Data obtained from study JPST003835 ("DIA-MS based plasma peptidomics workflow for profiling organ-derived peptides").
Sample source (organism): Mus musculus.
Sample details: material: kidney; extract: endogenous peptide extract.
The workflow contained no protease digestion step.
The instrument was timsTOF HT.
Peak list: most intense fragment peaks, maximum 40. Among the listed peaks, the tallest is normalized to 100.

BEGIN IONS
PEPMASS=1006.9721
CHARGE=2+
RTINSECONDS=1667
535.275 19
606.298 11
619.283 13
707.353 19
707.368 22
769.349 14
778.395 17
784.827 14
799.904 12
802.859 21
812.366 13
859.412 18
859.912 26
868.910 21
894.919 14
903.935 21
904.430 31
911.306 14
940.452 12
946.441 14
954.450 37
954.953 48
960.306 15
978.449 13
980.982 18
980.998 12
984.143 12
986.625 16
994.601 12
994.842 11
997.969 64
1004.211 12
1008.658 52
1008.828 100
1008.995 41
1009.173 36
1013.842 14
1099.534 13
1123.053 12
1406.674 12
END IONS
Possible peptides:
1) TDSEDSRFPTVATAGSLATS: 90%
Modified residues: none; Molecular formula: C83H133N23O35; Theoretical neutral mass: 2011.9334 Da; Mass error: -1.9 ppm; Share of listed intensity explained: 39%; Cleavages seen: 6 of 19; Stretches of unproven order: T1-V11, G15-A18
Interpreted peaks: {"p-H2O++": 997.969, "b19++ M+1": 954.953, "b19++": 954.450, "b18++ M+1": 904.430, "b17-NH3++": 859.912, "b16-H2O++": 802.859, "b18++": 903.935, "y6+": 535.275, "y8+": 707.353, "b17-H2O++": 859.412, "y9+": 778.395, "b18-H2O++": 894.919, "y7+": 606.298}